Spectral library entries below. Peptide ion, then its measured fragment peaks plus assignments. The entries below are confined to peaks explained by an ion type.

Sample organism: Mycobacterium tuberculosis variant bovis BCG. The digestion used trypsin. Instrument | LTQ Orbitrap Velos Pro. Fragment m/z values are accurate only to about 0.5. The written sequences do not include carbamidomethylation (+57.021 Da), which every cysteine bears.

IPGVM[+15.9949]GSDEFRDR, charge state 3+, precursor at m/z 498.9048
297.27 (5) y4^2
361.80 (4) y5^2
461.43 (100) y12^3
564.90 (5) y9^2
643.01 (21) y11^2
691.53 (22) y12^2
773.40 (2) b8
902.45 (1) b9
Assignment confidence: 0.99

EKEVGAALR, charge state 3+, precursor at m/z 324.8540
175.09 (11) y1
180.14 (29) y3^2
215.57 (22) y4^2
263.19 (24) b5-18^2
288.20 (53) y2
298.67 (64) b6-18^2
334.19 (28) b7-18^2
359.24 (100) y3
360.26 (12) y3 isotope
369.23 (3) b3-18
430.29 (24) y4
431.34 (4) y4 isotope
468.26 (24) b4-18
487.33 (13) y5
488.37 (2) y5 isotope
525.28 (54) b5-18
526.26 (10) b5-18 isotope
596.29 (32) b6-18
Assignment confidence: 0.99

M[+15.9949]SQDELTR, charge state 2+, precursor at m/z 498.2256
175.08 (5) y1
235.03 (6) b2
276.15 (14) y2
363.09 (8) b3
389.23 (12) y3
390.19 (3) y3 isotope
460.17 (4) b4-18
478.19 (6) b4
489.07 (100) p-18^2
518.30 (9) y4
519.36 (2) y4 isotope
607.10 (4) b5
633.31 (23) y5
634.34 (6) y5 isotope
720.29 (4) b6
744.34 (3) y6-17
761.35 (20) y6
762.34 (8) y6 isotope
848.41 (6) y7
849.51 (3) y7 isotope
Assignment confidence: 0.99

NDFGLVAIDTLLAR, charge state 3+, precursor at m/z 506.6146
175.17 (3) y1
212.12 (4) b2-18
230.04 (19) b2
246.14 (26) y2
341.27 (3) y3-18
359.21 (100) y3
377.18 (15) b3
378.12 (4) b3 isotope
392.37 (19) y7-18^2
415.81 (20) b8^2
427.76 (11) y8-18^2
434.10 (4) b4
436.78 (13) y8^2
454.29 (3) y4-18
472.39 (23) y4
477.35 (10) y9-18^2
486.48 (7) y9^2
523.91 (15) b10^2
547.28 (19) b5
548.26 (4) b5 isotope
562.42 (32) y11-18^2
571.42 (57) y11^2
573.37 (26) y5
574.47 (4) y5 isotope
580.41 (39) b11^2
636.02 (94) y12-18^2
644.95 (13) y12^2
646.27 (29) b6
647.37 (4) b6 isotope
670.38 (24) y6-18
671.49 (5) y6-18 isotope
672.43 (12) b13^2
688.41 (60) y6
689.48 (8) y6 isotope
717.37 (36) b7
718.36 (7) b7 isotope
783.46 (10) y7-18
784.52 (3) y7-18 isotope
801.62 (9) y7
830.47 (7) b8
854.56 (8) y8-18
872.55 (3) y8
945.56 (4) b9
1028.55 (8) b10-18
1046.53 (6) b10
1159.56 (7) b11
Assignment confidence: 0.99

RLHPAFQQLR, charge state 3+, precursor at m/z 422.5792
175.07 (4) y1
204.15 (2) b3^2
252.76 (11) b4^2
288.21 (34) y2
346.31 (4) y5^2
361.83 (7) b6^2
379.25 (3) a3
389.21 (7) b3-18
399.26 (2) y3-17
407.23 (100) b3
408.23 (18) b3 isotope
416.28 (11) y3
417.24 (1) y3 isotope
430.40 (32) y7^2
527.31 (2) y4-17
544.31 (20) y4
545.34 (4) y4 isotope
575.33 (6) b5
576.37 (2) b5 isotope
691.41 (61) y5
692.40 (19) y5 isotope
762.41 (10) y6
763.45 (3) y6 isotope
859.47 (5) y7
860.47 (2) y7 isotope
Assignment confidence: 0.99